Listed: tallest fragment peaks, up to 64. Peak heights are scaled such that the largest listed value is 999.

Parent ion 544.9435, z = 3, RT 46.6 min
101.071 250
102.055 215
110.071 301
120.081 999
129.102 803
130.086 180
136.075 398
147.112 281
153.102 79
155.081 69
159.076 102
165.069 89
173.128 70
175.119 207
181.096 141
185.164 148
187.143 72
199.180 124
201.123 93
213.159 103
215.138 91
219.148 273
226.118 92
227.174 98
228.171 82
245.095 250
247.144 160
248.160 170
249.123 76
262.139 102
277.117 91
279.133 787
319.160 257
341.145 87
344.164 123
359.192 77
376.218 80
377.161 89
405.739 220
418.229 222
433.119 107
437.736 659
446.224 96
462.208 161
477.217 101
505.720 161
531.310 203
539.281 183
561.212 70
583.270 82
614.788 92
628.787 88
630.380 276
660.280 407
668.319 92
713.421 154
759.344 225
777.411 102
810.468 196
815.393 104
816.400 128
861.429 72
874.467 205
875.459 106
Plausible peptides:
* VKDSDDVPM[Oxidation]VLVGN[Deamidated]K (confidence 99%)
Formula: C69H117N17O26S | Theoretical neutral mass: 1631.8076 Da | Intensity explained: 39% | Bond coverage: 10 of 14 | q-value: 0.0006 | Precursor neutral mass: 1631.809 Da | Order not fixed by the main ion series: V1-K2, D3-D6
Assigned peaks: 129.10 y1-H2O; 130.09 y1-NH3; 147.11 y1; 228.17 b2; 262.14 y2; 319.16 y3; 344.16 internal VPM[Oxidation]; 405.74 y8-CH4SO^2; 418.23 y4; 433.12 internal DSDD; 437.74 y8^2; 531.31 y5; 630.38 y6; 660.28 b6; 713.42 y7-CH4SO; 759.34 b7; 777.41 y7; 810.47 y8-CH4SO; 874.47 y8

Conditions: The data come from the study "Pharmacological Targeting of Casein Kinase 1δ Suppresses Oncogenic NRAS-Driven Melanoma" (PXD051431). This sample is of Homo sapiens origin. enzyme=trypsin. Note that the data were acquired on Q Exactive with HCD fragmentation.